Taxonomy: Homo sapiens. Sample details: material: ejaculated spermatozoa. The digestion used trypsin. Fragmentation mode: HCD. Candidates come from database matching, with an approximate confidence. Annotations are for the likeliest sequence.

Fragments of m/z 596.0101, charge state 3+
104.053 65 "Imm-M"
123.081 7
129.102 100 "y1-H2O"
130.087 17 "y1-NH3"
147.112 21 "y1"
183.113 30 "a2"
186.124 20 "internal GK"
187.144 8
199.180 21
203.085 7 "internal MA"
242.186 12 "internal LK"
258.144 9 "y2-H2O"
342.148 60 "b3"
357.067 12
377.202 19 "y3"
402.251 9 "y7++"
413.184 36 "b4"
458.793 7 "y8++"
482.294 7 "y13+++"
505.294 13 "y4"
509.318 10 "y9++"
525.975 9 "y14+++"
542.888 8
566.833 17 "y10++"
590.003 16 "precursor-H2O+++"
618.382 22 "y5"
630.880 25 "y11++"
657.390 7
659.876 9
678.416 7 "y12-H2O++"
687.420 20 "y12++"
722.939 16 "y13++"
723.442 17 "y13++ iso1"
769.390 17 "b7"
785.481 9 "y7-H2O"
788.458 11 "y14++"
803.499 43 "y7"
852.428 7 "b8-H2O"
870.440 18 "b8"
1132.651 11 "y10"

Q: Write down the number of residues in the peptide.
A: It has 16 residues.

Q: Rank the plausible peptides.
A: [Gln->pyro-Glu]-QVMALKDTIGKLKTEK
Reliability: 0.99